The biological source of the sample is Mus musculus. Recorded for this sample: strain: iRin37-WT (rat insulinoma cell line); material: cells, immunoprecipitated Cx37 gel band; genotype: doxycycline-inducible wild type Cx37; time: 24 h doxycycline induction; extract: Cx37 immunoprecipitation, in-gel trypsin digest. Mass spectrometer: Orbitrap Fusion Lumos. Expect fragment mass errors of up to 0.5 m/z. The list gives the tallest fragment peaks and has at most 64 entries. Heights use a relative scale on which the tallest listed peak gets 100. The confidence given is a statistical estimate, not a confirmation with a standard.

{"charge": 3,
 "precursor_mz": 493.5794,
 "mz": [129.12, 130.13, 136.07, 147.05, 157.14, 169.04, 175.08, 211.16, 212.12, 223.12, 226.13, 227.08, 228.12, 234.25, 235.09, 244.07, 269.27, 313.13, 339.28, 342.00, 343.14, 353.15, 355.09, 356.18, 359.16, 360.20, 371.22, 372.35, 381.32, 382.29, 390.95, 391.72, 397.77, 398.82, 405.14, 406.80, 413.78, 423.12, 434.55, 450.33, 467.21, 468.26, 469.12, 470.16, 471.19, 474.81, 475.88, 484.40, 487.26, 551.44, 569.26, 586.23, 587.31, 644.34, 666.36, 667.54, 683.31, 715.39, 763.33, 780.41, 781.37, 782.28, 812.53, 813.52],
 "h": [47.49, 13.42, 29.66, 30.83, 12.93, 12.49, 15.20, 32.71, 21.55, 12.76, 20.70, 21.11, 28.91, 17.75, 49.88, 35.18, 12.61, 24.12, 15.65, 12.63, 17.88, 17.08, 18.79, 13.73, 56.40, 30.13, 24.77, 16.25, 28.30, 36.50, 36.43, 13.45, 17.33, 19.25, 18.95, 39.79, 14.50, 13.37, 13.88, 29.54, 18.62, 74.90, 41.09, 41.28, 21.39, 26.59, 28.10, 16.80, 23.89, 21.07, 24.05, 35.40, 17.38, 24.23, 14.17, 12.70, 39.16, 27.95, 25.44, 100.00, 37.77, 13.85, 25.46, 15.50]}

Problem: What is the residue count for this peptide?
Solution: Residues: 12.

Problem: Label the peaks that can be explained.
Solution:
y1 +K: 147.05
y3 +HA: 355.09
y4 +D: 470.16
b2 +KV: 228.12
b4++ +LQ: 235.09
y1-H2O: 129.12
b6-H3PO4: 666.36
b7-H3PO4: 780.41
b7-H3PO4++: 390.95
b7-H3PO4 isotope: 781.37

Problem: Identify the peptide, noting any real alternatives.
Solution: KVLQS[Phospho]KNMDHAK - 90% / DIS[Phospho]RNPDLQAIR with an M+1 precursor - 5%
Different peptides fit this precursor.

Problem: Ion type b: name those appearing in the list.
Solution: b2 and b4.

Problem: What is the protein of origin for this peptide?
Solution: PWWP domain-containing protein 2A (Pwwp2a, Q69Z61), residues 389 to 400.

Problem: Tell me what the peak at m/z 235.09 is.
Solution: Peak m/z 235.09 -> b4++: the first 4 residues (KVLQ), charge 2+.